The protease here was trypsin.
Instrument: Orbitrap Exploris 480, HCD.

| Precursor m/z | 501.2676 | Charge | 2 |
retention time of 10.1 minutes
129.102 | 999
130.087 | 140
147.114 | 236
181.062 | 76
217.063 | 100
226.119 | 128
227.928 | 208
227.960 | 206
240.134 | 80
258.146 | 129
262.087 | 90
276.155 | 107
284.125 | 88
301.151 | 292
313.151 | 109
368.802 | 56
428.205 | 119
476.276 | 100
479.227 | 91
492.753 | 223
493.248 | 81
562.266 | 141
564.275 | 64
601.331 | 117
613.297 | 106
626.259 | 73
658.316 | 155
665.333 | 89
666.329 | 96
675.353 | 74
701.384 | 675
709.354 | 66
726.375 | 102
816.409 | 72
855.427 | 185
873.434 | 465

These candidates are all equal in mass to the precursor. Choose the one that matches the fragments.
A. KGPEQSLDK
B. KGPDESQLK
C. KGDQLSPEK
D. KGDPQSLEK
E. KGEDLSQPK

Choice D (KGDPQSLEK). b and y ions matched: 4 for A, 4 for B, 8 for C, 10 for D and 4 for E.

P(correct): 0.99
Ions assigned: 129.102 y1-H2O+, 701.384 y6+, 873.434 y8+, 301.151 b3+, 147.114 y1+, 492.753 precursor-NH3++, 855.427 b8+, 130.087 y1-NH3+, 258.146 y2-H2O+, 226.119 internal PQ, 313.151 internal PQS, 276.155 y2+, 613.297 b6+, 726.375 b7+, 476.276 y4+, 284.125 b3-NH3+, 816.409 y7+, 709.354 b7-NH3+